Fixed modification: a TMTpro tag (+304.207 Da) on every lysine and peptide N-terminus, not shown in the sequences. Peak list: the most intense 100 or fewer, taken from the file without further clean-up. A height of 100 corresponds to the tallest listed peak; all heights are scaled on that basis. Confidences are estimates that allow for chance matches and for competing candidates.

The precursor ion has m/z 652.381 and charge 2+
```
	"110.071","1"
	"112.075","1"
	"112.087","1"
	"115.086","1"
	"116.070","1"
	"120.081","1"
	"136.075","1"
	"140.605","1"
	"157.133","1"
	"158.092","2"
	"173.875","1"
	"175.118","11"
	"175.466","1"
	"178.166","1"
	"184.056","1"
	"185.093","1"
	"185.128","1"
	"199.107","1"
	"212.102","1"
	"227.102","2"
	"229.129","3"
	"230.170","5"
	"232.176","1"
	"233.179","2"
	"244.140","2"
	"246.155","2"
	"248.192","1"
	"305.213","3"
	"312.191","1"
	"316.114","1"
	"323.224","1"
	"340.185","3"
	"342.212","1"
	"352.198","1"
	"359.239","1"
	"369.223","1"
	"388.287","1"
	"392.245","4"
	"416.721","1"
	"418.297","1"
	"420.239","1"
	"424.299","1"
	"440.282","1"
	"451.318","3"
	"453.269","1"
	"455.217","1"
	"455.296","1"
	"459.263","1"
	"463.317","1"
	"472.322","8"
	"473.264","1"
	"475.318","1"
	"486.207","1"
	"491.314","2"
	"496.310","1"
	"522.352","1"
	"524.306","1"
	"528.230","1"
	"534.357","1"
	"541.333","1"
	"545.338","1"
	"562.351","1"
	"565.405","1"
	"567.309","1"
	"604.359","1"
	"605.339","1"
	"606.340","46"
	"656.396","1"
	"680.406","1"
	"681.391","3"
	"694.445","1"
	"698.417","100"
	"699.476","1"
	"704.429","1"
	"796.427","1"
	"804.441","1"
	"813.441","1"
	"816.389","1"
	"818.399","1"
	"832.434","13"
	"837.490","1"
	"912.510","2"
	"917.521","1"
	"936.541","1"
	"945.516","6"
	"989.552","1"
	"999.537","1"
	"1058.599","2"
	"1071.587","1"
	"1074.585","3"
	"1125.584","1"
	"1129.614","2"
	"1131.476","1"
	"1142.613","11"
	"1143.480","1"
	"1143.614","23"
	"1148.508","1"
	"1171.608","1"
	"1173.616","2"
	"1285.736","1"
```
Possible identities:
#1 SVDPEIIAR, probability 0.99
PTMs: only the fixed ones | Formula: C51[13C]7H99N13[15N]2O18 | Calculated monoisotopic mass: 1302.7468 Da | Organism: Mus musculus | Residues the ladder does not order: P4-E5
Annotated peaks:
112.087,immonium R-NH3
157.133,internal-IA-CO
158.092,y1-NH3
175.118,y1
185.128,internal-IA
199.107,internal-PE-CO
227.102,internal-PE
229.129,y2-NH3
246.155,y2
305.213,cleaved tag
340.185,internal-PEI
342.212,y3-NH3
359.239,y3
392.245,b1
453.269,internal-PEII
455.296,y4-NH3
463.317,a2
472.322,y4
491.314,b2
524.306,internal-PEIIA
606.340,b3
680.406,y6-H2O
681.391,y6-NH3
698.417,y6
804.441,a5
813.441,y7
832.434,b5
912.510,y8
917.521,a6
945.516,b6
1058.599,b7

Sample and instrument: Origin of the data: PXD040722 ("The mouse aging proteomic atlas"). Species of origin: Mus musculus. Conditions of this sample: strain: C57BL/6J; genotype: wild type; mixed in run: ages 6, 15, 24 and 30 months. Peptides were generated by digestion with trypsin. Mass spectrometer: Orbitrap Fusion Lumos.